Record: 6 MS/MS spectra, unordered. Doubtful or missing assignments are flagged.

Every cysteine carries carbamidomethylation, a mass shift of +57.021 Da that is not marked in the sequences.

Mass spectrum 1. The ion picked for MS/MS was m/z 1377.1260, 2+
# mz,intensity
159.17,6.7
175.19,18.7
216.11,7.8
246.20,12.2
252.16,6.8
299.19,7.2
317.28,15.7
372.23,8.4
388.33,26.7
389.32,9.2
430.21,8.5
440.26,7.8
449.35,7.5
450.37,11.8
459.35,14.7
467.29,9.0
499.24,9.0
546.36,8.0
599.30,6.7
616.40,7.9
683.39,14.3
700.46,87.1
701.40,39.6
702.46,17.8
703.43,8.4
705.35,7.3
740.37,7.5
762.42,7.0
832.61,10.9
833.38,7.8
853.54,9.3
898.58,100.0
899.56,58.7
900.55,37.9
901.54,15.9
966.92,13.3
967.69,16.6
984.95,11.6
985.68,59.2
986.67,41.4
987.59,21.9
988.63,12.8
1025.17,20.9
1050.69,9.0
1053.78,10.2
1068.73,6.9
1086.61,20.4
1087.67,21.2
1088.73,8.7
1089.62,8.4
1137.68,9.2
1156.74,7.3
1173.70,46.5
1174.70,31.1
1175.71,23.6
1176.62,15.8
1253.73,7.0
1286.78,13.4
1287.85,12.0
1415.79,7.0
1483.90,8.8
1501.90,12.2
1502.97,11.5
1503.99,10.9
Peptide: SSSGSLEGPPS(ph)WSQLSTSPTPGSAAAAR, probability 0.30; alternatively SSSGS(ph)LEGPPSWSQLSTSPTPGSAAAAR, probability 0.20; alternatively S(ph)SSGSLEGPPSWSQLSTSPTPGSAAAAR, probability 0.15; alternatively SSS(ph)GSLEGPPSWSQLSTSPTPGSAAAAR, probability 0.10
The doubt is over which residue is modified.
Explained peaks, assuming the first: y2 at 246.20 | y3 at 317.28 | y4 at 388.33 | y5 at 459.35 | y6 at 546.36 | y8 at 700.46 | y10 at 898.58 | y11 at 985.68 | y12 at 1086.61 | y13 at 1173.70 | y14 at 1286.78 | y16 at 1501.90 | y20 2+ at 1025.17 | y21 2+ at 1053.78 | b8 at 705.35 | y3-H2O at 299.19 | y8-NH3 at 683.39 | y12-H2O at 1068.73 | y13-NH3 at 1156.74 | y16-H2O at 1483.90 | b2 or y1 at 175.19 | y19-H2O 2+ or y11-H2O at 967.69 | imm W at 159.17 | y4 isotope at 389.32 | y8 isotope at 701.40 | y11 isotope at 986.67 | y13 isotope at 1174.70 | y14 isotope at 1287.85 | y16 isotope at 1502.97

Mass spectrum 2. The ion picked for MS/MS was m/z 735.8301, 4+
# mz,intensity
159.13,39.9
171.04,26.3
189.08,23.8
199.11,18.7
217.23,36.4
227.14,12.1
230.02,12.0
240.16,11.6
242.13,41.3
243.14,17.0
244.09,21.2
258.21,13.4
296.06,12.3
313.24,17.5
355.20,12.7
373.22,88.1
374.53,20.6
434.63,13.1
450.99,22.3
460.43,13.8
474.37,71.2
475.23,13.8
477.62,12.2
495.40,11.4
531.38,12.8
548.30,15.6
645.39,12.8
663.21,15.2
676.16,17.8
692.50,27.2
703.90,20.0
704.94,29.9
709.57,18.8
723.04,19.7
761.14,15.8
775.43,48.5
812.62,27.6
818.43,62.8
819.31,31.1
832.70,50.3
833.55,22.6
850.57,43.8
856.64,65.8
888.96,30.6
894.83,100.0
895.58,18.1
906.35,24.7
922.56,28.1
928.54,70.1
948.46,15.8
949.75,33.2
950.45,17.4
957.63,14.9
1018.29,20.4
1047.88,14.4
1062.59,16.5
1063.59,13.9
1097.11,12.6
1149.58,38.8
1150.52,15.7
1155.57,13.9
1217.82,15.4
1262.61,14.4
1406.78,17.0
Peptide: ASTNN(deam)ESSNHSFGSLGSLSDKESETPEK, probability 0.45; alternatively ASTN(deam)NESSNHSFGSLGSLSDKESETPEK, probability 0.40
The doubt is over which residue is modified.
Protein's organism: Homo sapiens
Explained peaks, assuming the first: y3 at 373.22 | y9 at 1062.59 | y10 at 1149.58 | y11 at 1262.61 | y13 at 1406.78 | y13 2+ at 703.90 | y16 2+ at 832.70 | y18 2+ at 949.75 | y19 2+ at 1018.29 | y22 3+ at 775.43 | y23 3+ at 818.43 | y25 3+ at 894.83 | b2 at 159.13 | b9 at 906.35 | y2-H2O at 258.21 | y3-H2O at 355.20 | b3-H2O at 242.13 | y4 or y8 2+ at 474.37 | y24 3+ or b25 3+ at 856.64 | y9 isotope at 1063.59 | y10 isotope at 1150.52

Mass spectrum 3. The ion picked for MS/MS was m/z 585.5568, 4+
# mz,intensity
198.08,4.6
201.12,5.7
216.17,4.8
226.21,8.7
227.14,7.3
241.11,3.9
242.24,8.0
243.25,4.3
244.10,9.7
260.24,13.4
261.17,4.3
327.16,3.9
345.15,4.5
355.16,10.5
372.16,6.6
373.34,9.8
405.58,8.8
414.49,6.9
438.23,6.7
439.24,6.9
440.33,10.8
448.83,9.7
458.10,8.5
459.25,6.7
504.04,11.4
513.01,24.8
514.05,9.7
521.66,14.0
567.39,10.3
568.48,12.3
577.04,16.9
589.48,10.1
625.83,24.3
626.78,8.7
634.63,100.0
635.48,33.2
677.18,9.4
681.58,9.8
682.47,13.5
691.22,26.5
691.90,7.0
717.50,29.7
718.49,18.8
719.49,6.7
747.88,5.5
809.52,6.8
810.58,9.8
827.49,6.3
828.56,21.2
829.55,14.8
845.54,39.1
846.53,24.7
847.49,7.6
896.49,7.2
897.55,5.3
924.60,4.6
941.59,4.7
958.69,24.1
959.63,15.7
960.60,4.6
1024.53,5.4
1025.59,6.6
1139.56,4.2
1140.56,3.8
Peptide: KPFGHN(deam)QSQQDILQENTILK, probability 0.45; alternatively KPFGHNQSQQ(deam)DILQENTILK, probability 0.15; alternatively KPFGHNQSQ(deam)QDILQENTILK, probability 0.15; alternatively KPFGHNQ(deam)SQQDILQENTILK, probability 0.10
The doubt is over which residue is modified.
Explained peaks, assuming the first: y2 at 260.24 | y6 at 717.50 | y7 at 845.54 | y8 at 958.69 | b2 at 226.21 | b5 at 567.39 | b7 at 810.58 | b8 at 897.55 | b9 at 1025.59 | b11 2+ at 634.63 | b12 2+ at 691.22 | b13 2+ at 747.88 | y2-H2O at 242.24 | y7-H2O at 827.49 | y7-NH3 at 828.56 | y8-NH3 at 941.59 | b10-H2O 2+ at 568.48 | b11-H2O 2+ at 625.83 | b16-H2O 2+ at 924.60 | y3 or b3 at 373.34 | b6 or b12-H2O 2+ at 682.47 | y7 isotope at 846.53 | y8 isotope at 959.63

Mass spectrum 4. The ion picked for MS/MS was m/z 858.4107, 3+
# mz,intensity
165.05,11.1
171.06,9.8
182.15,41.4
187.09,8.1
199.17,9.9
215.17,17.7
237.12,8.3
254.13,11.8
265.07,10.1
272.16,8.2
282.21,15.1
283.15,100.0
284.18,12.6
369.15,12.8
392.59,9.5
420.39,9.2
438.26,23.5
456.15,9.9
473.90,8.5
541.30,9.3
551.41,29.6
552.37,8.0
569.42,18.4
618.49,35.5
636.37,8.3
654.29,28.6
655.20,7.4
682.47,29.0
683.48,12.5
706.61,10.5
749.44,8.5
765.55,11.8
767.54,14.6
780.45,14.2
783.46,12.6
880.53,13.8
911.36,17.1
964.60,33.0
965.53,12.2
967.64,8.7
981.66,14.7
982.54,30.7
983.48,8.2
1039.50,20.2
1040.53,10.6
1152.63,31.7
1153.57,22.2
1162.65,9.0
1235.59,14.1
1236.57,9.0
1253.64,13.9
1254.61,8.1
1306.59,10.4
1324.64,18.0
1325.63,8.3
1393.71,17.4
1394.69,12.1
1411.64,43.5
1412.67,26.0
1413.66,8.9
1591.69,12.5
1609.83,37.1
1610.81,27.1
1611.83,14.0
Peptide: SN(-nh3)SSGNLHMAGLTASPTPPSSSIITY, probability 0.65; alternatively SNSSGN(-nh3)LHMAGLTASPTPPSSSIITY, probability 0.05
The doubt is over which residue is modified.
Explained peaks, assuming the first: y1 at 182.15 | y2 at 283.15 | y9 at 964.60 | y11 at 1162.65 | b3 at 272.16 | b8 at 780.45 | b9 at 911.36 | b10 at 982.54 | b11 at 1039.50 | b12 at 1152.63 | b13 at 1253.64 | b14 at 1324.64 | b15 at 1411.64 | b15 2+ at 706.61 | b17 at 1609.83 | b3-H2O at 254.13 | b13-H2O at 1235.59 | b13-H2O 2+ at 618.49 | b15-H2O at 1393.71 | y9 isotope at 965.53 | b10 isotope at 983.48 | b11 isotope at 1040.53 | b12 isotope at 1153.57 | b13-H2O isotope at 1236.57 | b13 isotope at 1254.61 | b14 isotope at 1325.63 | b15-H2O isotope at 1394.69 | b15 isotope at 1412.67 | b17 isotope at 1610.81

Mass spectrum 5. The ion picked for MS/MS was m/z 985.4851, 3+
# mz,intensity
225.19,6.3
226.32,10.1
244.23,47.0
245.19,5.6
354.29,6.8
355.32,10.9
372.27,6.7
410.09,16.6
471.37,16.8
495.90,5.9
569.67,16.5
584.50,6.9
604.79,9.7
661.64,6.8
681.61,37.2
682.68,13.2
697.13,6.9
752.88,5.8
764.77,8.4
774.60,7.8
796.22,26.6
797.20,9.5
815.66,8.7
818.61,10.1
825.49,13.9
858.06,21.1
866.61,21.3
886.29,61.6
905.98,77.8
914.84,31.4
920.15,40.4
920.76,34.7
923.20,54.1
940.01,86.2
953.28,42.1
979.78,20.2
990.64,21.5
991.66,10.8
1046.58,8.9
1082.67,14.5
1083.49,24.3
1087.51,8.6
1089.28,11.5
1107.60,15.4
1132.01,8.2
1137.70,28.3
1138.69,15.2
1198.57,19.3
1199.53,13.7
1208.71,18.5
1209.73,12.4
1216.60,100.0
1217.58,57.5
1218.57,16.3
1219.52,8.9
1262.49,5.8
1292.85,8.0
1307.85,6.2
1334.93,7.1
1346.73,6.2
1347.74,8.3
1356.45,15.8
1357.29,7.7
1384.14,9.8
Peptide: STPSSSVRPNSPS(ph)PTALAFGDHPIVQPK, probability 0.50; alternatively STPSSSVRPNS(ph)PSPTALAFGDHPIVQPK, probability 0.25; alternatively S(ph)TPSSSVRPNSPSPTALAFGDHPIVQPK, probability 0.05; alternatively ST(ph)PSSSVRPNSPSPTALAFGDHPIVQPK, probability 0.05
The doubt is over which residue is modified.
Protein's organism: Homo sapiens
Explained peaks, assuming the first: y2 at 244.23 | y3 at 372.27 | y4 at 471.37 | y5 at 584.50 | y6 at 681.61 | y7 at 818.61 | y7 2+ at 410.09 | y9 at 990.64 | y9 2+ at 495.90 | y10 at 1137.70 | y10 2+ at 569.67 | y11 at 1208.71 | y12 2+ at 661.64 | y13 2+ at 697.13 | y15 2+ at 796.22 | y26 2+ at 1384.14 | y26 3+ at 923.20 | b26 2+ at 1356.45 | y2-H2O at 226.32 | y3-H2O at 354.29 | y26-H3PO4 2+ at 1334.93 | b11-H2O at 1082.67 | b11-NH3 at 1083.49 | b13-H2O at 1346.73 | b4-H2O or y3-NH3 at 355.32 | precursor-H3PO4 3+ at 953.28 | y6 isotope at 682.68 | y9 isotope at 991.66 | y10 isotope at 1138.69 | y11 isotope at 1209.73

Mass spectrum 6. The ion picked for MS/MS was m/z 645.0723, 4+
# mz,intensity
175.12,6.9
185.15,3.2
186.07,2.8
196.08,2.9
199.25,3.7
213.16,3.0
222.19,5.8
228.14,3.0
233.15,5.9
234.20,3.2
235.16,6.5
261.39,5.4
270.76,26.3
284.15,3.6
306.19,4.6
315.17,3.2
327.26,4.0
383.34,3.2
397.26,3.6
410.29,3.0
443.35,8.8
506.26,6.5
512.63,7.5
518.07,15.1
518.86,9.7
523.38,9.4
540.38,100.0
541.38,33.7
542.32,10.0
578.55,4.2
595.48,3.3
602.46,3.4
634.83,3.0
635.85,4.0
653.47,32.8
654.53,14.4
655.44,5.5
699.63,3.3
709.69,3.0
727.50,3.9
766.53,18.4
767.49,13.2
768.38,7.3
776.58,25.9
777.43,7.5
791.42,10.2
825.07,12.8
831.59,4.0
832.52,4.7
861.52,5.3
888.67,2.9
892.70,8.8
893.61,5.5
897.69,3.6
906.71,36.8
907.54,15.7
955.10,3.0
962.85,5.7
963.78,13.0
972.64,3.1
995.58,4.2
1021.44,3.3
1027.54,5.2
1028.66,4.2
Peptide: KEDRFDVHQLAN(-nh3)DPYLLPHMR, probability 0.70
Explained peaks: y1 at 175.12 | y2 at 306.19 | y3 at 443.35 | y3 2+ at 222.19 | y4 at 540.38 | y4 2+ at 270.76 | y5 at 653.47 | y5 2+ at 327.26 | y6 at 766.53 | b6 at 791.42 | b8 at 1027.54 | b14 2+ at 825.07 | b15 2+ at 906.71 | y4-NH3 at 523.38 | b13 3+ or y13 3+ at 518.07 | y4 isotope at 541.38 | y5 isotope at 654.53 | b8 isotope at 1028.66

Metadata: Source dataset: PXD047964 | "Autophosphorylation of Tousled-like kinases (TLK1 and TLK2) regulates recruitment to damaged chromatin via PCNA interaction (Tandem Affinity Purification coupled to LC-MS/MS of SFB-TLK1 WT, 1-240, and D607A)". Material from Homo sapiens was analysed. Cleavage enzyme: trypsin. The instrument in this experiment was Orbitrap Fusion Lumos. Expect fragment mass errors of up to 0.5 m/z.